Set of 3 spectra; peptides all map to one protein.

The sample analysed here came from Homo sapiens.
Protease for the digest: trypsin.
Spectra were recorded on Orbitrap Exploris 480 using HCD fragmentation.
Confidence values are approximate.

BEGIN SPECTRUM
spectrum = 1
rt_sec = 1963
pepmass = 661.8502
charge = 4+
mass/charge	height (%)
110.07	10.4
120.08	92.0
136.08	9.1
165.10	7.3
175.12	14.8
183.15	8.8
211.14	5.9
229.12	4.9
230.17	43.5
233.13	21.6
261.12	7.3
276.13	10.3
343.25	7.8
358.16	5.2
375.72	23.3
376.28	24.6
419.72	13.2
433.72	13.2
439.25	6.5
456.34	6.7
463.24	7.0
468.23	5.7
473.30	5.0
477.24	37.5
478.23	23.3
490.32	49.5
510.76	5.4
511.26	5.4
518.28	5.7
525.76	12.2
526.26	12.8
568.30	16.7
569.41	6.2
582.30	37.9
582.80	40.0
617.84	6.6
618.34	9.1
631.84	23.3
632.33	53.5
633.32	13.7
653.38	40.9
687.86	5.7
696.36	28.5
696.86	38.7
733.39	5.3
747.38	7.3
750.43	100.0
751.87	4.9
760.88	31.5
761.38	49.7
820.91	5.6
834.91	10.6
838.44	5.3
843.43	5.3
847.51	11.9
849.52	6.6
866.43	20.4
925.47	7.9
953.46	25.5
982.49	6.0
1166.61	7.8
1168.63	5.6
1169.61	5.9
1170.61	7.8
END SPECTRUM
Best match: [TMT6plex]-SSNNPHSPIVEEFQVPYNK[TMT6plex]
How sure: 99%
Competing matches: none found
Interpreted peaks: 376.28 -> y1, 490.32 -> y2, 653.38 -> y3, 750.43 -> y4, 375.72 -> y4^2, 582.80 -> y18^4, 518.28 -> b3, 866.43 -> b6, 433.72 -> b6^2, 953.46 -> b7, 477.24 -> b7^2, 525.76 -> b8^2, 582.30 -> b9^2, 631.84 -> b10^2, 696.36 -> b11^2, 760.88 -> b12^2, 618.34 -> y8-H2O^2, 468.23 -> b7-H2O^2, 751.87 -> b12-H2O^2, 838.44 -> a6, 925.47 -> a7, 183.15 -> PI-CO internal, 211.14 -> PI internal, 229.12 -> VE internal, 233.13 -> PY-CO internal, 261.12 -> PY internal, 276.13 -> FQ internal, 358.16 -> VEE internal, 439.25 -> PIVE internal, 110.07 -> imm(H), 120.08 -> imm(F), 136.08 -> imm(Y), 230.17 -> cleaved tag, 526.26 -> b8^2 isotope, 696.86 -> b11^2 isotope, 761.38 -> b12^2 isotope

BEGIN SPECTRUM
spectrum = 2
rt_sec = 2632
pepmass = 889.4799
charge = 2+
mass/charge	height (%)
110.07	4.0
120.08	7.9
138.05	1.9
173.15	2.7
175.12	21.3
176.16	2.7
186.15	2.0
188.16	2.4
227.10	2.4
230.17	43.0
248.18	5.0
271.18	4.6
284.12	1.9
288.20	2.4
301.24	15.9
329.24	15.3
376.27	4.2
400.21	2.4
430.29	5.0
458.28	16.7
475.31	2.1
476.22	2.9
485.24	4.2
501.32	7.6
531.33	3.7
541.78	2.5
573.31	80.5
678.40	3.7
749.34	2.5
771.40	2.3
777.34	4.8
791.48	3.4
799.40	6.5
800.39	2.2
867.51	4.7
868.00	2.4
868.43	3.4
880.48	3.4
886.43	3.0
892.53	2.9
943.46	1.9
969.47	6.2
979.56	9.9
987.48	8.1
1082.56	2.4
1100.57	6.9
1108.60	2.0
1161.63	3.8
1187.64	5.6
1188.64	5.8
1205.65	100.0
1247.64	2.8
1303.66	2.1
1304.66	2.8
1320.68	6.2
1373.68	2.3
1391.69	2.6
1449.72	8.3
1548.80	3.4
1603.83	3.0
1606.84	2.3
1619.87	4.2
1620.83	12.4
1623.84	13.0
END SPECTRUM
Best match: [TMT6plex]-VEDPESTLFGSVIR
How sure: 99%
Competing matches: none found
Interpreted peaks: 175.12 -> y1, 288.20 -> y2, 531.33 -> y5, 678.40 -> y6, 791.48 -> y7, 892.53 -> y8, 979.56 -> y9, 1108.60 -> y10, 1205.65 -> y11, 1320.68 -> y12, 1449.72 -> y13, 329.24 -> b1, 458.28 -> b2, 573.31 -> b3, 799.40 -> b5, 886.43 -> b6, 987.48 -> b7, 1100.57 -> b8, 1247.64 -> b9, 1304.66 -> b10, 1391.69 -> b11, 1603.83 -> b13, 271.18 -> y2-NH3, 1187.64 -> y11-H2O, 1188.64 -> y11-NH3, 1303.66 -> y12-NH3, 868.43 -> b6-H2O, 969.47 -> b7-H2O, 1082.56 -> b8-H2O, 1373.68 -> b11-H2O, 301.24 -> a1, 430.29 -> a2, 880.48 -> parent-H2O^2, 227.10 -> PE internal, 120.08 -> imm(F), 230.17 -> cleaved tag

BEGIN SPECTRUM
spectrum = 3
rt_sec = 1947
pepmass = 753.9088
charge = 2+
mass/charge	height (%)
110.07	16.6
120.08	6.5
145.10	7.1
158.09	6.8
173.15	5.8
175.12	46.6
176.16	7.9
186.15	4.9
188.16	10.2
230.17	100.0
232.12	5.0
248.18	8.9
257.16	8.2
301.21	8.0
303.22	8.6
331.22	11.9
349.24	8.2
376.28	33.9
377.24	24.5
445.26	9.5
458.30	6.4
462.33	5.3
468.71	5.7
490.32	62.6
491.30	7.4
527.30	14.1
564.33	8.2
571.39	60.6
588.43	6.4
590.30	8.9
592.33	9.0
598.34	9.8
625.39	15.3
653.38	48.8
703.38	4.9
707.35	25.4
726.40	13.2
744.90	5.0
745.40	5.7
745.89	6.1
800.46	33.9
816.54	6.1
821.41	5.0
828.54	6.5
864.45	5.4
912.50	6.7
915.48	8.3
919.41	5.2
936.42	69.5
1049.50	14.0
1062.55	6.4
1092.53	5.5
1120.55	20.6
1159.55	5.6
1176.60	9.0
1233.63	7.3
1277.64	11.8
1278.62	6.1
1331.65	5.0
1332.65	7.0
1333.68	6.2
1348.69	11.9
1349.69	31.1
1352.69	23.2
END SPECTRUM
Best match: [TMT6plex]-TNFDNDIALVR
How sure: 99%
Competing matches: none found
Interpreted peaks: 175.12 -> y1, 458.30 -> y4, 571.39 -> y5, 800.46 -> y7, 915.48 -> y8, 1062.55 -> y9, 1176.60 -> y10, 331.22 -> b1, 445.26 -> b2, 592.33 -> b3, 707.35 -> b4, 821.41 -> b5, 936.42 -> b6, 1049.50 -> b7, 1120.55 -> b8, 1233.63 -> b9, 158.09 -> y1-NH3, 257.16 -> y2-NH3, 1159.55 -> y10-NH3, 919.41 -> b6-NH3, 303.22 -> a1, 564.33 -> a3, 744.90 -> parent-H2O^2, 745.40 -> parent-NH3^2, 120.08 -> imm(F), 230.17 -> cleaved tag, 745.89 -> parent-NH3^2 isotope

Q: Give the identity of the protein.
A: Complement C1s subcomponent (C1S, P09871).

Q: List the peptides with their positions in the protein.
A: SSNNPHSPIVEEFQVPYNK (87-105), VEDPESTLFGSVIR (370-383), TNFDNDIALVR (524-534).

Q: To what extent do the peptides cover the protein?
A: The protein has 688 residues and they cover 44 of them (6%).